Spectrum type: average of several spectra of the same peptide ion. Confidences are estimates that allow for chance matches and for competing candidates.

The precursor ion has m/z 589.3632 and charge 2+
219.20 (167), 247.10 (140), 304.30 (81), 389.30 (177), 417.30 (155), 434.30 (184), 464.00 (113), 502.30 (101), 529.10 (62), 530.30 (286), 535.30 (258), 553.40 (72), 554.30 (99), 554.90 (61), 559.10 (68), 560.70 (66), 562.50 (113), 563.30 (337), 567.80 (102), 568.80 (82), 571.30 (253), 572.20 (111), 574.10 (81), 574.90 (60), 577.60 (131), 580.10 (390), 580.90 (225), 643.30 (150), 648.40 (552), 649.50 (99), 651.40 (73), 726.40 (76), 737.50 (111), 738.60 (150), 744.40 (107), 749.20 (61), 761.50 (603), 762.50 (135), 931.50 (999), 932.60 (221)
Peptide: FVGLILTSLSK, secure, 99%
PTMs: none
Molecular formula: C56H96N12O15
Theoretical neutral mass: 1176.7118 Da
Backbone bonds with an ion: 5 of 10
Source protein: Protein transport protein yif1 (hrf1, P87148)
Residues: 213-223
Residues the ladder does not order: F1-V2, G3-L4, S8-K11
Peak identities: 931.50 y9, 761.50 y7, 648.40 y6, 580.10 p-H2O²⁺, 530.30 b5, 535.30 y5, 932.60 y9+i, 434.30 y4, 389.30 a4, 219.20 a2, 417.30 b4, 643.30 b6, 247.10 b2, 762.50 y7+i, 744.40 b7, 502.30 a5, 649.50 y6+i, 726.40 b7-H2O

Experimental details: The sample is from Schizosaccharomyces pombe. The method of fragmentation was CID. Expect fragment mass errors of up to 0.5 m/z.